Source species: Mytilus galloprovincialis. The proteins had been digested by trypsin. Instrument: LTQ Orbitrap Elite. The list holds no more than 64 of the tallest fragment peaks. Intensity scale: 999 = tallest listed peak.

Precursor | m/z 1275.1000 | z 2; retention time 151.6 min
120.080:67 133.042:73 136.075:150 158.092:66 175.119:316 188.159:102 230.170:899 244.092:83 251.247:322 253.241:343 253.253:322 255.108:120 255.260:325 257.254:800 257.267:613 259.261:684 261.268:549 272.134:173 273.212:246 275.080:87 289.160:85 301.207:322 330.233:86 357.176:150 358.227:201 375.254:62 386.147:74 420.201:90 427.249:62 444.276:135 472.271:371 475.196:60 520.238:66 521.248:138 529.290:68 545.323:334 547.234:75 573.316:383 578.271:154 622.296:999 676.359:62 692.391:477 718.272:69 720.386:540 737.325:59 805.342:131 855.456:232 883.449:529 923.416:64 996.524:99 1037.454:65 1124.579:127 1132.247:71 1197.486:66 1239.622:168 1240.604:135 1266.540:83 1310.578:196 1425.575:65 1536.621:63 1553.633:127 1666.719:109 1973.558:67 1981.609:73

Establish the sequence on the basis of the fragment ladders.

The precursor is at m/z 1275.1000, its charge is 2+, and its neutral mass is 2548.185 Da.

The y ladder begins at 19.018 (water plus a proton) and is read from the C-terminus:
y1 175.119: +156.101 = R
y2 289.160: +114.041 = N
y3 420.201: +131.041 = M
y4 521.248: +101.047 = T
y5 622.296: +101.048 = T
y6 737.325: +115.029 = D
y(n) 923.416: +186.091 = maybe W, or S + V; order not shown
y(n) 1037.454: +114.038 = N
y(n) 1197.486: +160.032 = C(+57.02)
y(n) 1310.578: +113.092 = L/I
What remains between the final y ion and the whole peptide (MH+)? 1238.61 = an open gap

The b series goes from the N-terminus, and its starting value is a proton (1.007):
b1 301.207: +300.200 = A with the terminal +229.16
b2 358.227: +57.020 = G
b3 472.271: +114.044 = N
b4 573.316: +101.045 = T
b5 720.386: +147.070 = F
b6 883.449: +163.063 = Y
b7 996.524: +113.075 = L/I
b8 1124.579: +128.055 = Q
b9 1239.622: +115.043 = D

These steps get as far as [TMT6plex]-AGNTFYLQDLC[Carbamidomethyl]N{186.091}DTTMNR, leaving the gaps open. L is written for L/I.

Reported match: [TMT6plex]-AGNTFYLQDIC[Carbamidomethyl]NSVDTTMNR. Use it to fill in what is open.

186.091 Da is SV, whose residues add up to 186.100.
The whole peptide comes to 2548.189 Da, against 2548.185 measured.

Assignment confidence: 0.99
Marked peaks: 120.080 = immonium F; 133.042 = immonium C(cam); 136.075 = immonium Y; 158.092 = y1-17; 175.119 = y1; 230.170 = cleaved tag; 244.092 = internal QD; 272.134 = y2-17; 273.212 = a1; 275.080 = internal C[Carbamidomethyl]N; 289.160 = y2; 301.207 = b1; 330.233 = a2; 357.176 = internal LQD; 358.227 = b2; 420.201 = y3; 444.276 = a3; 472.271 = b3; 475.196 = internal IC[Carbamidomethyl]NS; 520.238 = internal YLQD; 521.248 = y4; 545.323 = a4; 573.316 = b4; 622.296 = y5; 692.391 = a5; 720.386 = b5; 737.325 = y6; 855.456 = a6; 883.449 = b6; 923.416 = y8; 996.524 = b7; 1037.454 = y9; 1124.579 = b8; 1197.486 = y10; 1239.622 = b9; 1310.578 = y11; 1536.621 = y13-17